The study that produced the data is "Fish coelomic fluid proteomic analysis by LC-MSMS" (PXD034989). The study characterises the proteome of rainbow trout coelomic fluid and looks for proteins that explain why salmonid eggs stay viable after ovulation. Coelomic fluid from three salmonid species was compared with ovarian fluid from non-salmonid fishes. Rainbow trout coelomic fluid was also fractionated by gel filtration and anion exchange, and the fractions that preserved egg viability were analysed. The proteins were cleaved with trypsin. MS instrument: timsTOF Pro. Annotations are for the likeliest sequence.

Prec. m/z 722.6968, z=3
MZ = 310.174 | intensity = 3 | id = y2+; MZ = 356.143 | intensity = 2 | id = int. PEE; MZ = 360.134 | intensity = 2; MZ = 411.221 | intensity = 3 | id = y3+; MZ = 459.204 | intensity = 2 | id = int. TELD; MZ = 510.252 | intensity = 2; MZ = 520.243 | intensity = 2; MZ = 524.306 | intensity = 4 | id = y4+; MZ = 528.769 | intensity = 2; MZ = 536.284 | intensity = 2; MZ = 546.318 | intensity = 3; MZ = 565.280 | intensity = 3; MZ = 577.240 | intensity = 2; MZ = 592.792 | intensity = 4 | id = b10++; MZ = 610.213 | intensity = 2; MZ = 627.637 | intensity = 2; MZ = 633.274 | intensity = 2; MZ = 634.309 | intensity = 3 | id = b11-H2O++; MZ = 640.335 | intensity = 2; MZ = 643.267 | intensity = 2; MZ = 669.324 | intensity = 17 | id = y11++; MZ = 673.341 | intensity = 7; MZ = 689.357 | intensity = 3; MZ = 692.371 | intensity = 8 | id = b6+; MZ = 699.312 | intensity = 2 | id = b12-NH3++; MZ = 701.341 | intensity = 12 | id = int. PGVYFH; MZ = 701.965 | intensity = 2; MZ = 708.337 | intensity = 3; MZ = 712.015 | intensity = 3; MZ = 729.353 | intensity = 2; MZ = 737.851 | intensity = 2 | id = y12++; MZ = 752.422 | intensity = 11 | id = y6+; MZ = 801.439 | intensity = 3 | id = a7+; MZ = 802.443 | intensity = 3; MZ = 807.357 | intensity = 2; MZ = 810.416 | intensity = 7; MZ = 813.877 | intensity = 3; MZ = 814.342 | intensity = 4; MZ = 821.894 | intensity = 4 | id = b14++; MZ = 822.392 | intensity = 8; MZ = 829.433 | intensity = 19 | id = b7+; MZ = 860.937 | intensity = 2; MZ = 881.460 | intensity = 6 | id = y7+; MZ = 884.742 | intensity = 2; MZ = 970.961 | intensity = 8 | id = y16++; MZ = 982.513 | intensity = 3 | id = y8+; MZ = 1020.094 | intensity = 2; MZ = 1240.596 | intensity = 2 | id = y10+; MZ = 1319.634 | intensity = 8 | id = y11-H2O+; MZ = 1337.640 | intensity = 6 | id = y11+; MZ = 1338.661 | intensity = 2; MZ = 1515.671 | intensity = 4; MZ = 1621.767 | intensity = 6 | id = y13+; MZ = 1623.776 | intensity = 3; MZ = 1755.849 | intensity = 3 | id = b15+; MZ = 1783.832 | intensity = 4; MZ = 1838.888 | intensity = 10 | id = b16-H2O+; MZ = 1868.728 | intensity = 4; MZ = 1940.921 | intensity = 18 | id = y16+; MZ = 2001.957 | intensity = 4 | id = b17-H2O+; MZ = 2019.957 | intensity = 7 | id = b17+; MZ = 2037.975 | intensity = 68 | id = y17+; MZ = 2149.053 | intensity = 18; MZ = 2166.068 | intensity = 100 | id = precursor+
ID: KPGVYFHPEETELDLTYK (confidence 99%)
Theoretical neutral mass: 2165.0681 Da | Precursor mass error: +0.2 ppm | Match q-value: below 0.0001 | Observed mass: 2165.069 Da | Order not shown by the fragments: G3-Y5, L13-D14